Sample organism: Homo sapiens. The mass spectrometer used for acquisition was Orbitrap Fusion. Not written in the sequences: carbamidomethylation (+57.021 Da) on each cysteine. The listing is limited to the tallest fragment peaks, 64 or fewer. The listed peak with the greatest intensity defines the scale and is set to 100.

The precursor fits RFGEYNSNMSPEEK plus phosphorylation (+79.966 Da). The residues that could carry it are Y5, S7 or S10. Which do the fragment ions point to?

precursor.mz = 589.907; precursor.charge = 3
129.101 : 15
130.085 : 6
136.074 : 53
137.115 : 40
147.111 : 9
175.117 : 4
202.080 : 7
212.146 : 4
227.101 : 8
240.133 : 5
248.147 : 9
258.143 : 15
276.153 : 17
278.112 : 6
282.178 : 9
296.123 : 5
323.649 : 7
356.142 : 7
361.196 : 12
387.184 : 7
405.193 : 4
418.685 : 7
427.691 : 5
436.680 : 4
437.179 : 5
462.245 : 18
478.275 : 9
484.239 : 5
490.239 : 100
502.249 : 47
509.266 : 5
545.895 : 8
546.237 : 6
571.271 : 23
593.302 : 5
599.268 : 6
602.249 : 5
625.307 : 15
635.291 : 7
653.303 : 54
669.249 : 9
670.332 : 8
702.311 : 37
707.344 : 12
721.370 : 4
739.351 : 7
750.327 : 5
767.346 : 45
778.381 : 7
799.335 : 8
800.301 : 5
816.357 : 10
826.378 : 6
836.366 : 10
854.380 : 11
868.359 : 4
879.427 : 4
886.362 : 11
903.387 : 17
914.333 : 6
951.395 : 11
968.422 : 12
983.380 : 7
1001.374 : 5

The modification must be on S10, not on S7, to fit y5 at 669.249, b7 at 854.380 and b8 at 968.422. Modification at S10 explains b5 at 653.303, b6 at 767.346 and b8 at 968.422; modification at Y5 does not. RFGEYNSNMS[+79.9663]PEEK, modified at S10.

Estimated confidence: very strong
Peaks accounted for: 490.239 [b4]; 653.303 [b5]; 136.074 [imm(Y)]; 502.249 [y4]; 767.346 [b6]; 702.311 [y6-H3PO4]; 571.271 [y5-H3PO4]; 462.245 [a4]; 276.153 [y2]; 903.387 [y8-H3PO4]; 625.307 [a5]; 258.143 [y2-H2O]; 129.101 [y1-H2O]; 361.196 [b3]; 968.422 [b8]; 951.395 [b8-NH3]; 854.380 [b7]; 816.357 [y7-H3PO4]; 836.366 [b7-H2O]; 669.249 [y5]; 147.111 [y1]; 227.101 [int(PE)]; 418.685 [b7-H2O++]; 387.184 [y3-H2O]; 202.080 [int(NS)]; 356.142 [int(PEE)]; 635.291 [b5-H2O]; 739.351 [a6]; 130.085 [y1-NH3]; 914.333 [y7]; 826.378 [a7]; 278.112 [int(YN)]; 800.301 [y6]; 427.691 [b7++]; 1001.374 [y8]; 484.239 [y4-H2O]; 750.327 [b6-NH3]; 405.193 [y3]